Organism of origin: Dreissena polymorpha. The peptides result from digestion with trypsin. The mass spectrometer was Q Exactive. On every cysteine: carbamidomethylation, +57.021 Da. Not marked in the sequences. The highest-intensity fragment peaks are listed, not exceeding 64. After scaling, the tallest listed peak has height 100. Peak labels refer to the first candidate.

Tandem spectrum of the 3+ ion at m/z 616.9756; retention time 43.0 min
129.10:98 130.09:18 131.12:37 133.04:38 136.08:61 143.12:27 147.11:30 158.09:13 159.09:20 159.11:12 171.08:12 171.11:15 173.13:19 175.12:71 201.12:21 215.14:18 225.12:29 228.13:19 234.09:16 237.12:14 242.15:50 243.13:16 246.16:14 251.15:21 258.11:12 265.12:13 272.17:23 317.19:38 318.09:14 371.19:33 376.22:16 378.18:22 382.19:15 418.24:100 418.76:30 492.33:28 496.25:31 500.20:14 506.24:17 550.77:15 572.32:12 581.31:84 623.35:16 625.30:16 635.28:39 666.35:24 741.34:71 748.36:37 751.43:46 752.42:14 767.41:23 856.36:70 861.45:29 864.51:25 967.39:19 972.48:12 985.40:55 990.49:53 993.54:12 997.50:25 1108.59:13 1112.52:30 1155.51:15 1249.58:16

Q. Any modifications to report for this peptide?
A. Negative.

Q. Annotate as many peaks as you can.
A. 133.04: immonium C(cam), 136.08: immonium Y, 143.12: GI-CO internal, 158.09: y1-NH3, 171.11: GI internal, 175.12: y1, 215.14: IE-CO internal, 225.12: IE-H2O internal, 237.12: YT-CO internal, 242.15: AGI internal, 243.13: IE internal, 246.16: y2, 251.15: LH internal, 265.12: YT internal, 317.19: y3, 371.19: AGIE internal, 376.22: b7^2+, 382.19: LHM internal, 418.24: y4, 492.33: b4, 581.31: y5, 741.34: y6, 751.43: b7, 856.36: y7, 864.51: b8, 967.39: y8-H2O, 985.40: y8, 1108.59: b10, 1155.51: y10

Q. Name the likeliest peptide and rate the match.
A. KLLHMAGIEDCYTAAR - high, 99%
Likely also present: CTVQLHDTETGLSAYR, charge 3, m/z 617.63; its peaks: 496.25: y4, 666.35: y6, 767.41: y7, 997.50: y9, 1112.52: y10, 1249.58: y11